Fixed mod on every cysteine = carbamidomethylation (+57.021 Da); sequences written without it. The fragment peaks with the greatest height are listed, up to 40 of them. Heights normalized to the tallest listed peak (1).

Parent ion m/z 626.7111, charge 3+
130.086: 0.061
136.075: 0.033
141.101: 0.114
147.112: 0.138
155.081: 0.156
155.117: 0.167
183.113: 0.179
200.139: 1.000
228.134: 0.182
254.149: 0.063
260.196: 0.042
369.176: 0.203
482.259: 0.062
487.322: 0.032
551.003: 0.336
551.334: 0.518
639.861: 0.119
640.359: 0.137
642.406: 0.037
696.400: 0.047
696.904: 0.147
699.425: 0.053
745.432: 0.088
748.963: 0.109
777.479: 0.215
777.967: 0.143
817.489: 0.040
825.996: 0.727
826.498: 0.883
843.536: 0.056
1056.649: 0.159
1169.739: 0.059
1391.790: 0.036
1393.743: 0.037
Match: NIPGVDLINVSRLNLLK
Confidence: 99%
PTMs: none | Elemental formula: C84H148N24O24 | Mass error: +0.9 ppm | Bond coverage: 11 of 16 | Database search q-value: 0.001 | Measured neutral mass: 1877.111 Da | Order not shown by the fragments: N1-I2, D6-L7, N9-V10, S11-R12, N14-L15
Peaks accounted for:
147.112	y1
260.196	y2
487.322	y4
843.536	y7
1056.649	y9
1169.739	y10
699.425	y12^2
748.963	y13^2
777.479	y14^2
825.996	y15^2
551.003	y15^3
228.134	b2
639.861	b12^2
1391.790	b13
696.400	b13^2
130.086	y1-NH3
817.489	y15-NH3^2
200.139	a2
155.081	int. PG
254.149	int. PGV
369.176	int. PGVD
482.259	int. PGVDL
551.334	y15^3 13C
640.359	b12^2 13C
826.498	y15^2 13C

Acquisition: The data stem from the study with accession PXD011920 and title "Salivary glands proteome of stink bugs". Comparative proteomics of salivary glands from two phytophagous stink bugs, the invasive brown marmorated stink bug and the native southern green stink bug, to characterise salivary proteins potentially involved in plant-insect interactions. Salivary glands were dissected from mature females of each species and analysed by LC-MS/MS. Experimental condition: material: salivary glands (mature females); extract: soluble protein, trypsin digest. Proteins were digested with trypsin. Instrument of acquisition: Q Exactive Plus.